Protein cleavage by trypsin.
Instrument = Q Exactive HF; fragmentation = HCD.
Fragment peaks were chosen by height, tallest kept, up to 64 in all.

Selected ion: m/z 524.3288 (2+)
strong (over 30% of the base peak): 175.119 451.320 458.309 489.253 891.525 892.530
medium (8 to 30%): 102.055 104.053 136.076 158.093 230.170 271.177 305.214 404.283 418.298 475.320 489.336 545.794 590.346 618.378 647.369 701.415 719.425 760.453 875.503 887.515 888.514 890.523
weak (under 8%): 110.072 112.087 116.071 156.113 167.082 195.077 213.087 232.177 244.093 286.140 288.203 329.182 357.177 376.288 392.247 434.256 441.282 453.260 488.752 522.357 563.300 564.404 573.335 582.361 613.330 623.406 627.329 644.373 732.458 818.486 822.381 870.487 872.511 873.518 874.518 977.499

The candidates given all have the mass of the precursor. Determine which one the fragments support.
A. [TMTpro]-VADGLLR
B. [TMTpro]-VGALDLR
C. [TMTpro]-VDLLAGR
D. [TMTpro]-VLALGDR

Select A ([TMTpro]-VADGLLR).

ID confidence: 0.99
Labelled peaks:
112.087	immonium R-NH3
158.093	y1-NH3
175.119	y1
244.093	internal ADG
271.177	y2-NH3
286.140	internal DGL
288.203	y2
305.214	whole tag
357.177	internal ADGL
376.288	a1
404.283	b1
441.282	y4-NH3
458.309	y4
475.320	b2
573.335	y5
590.346	b3
644.373	y6
647.369	b4
732.458	a5
760.453	b5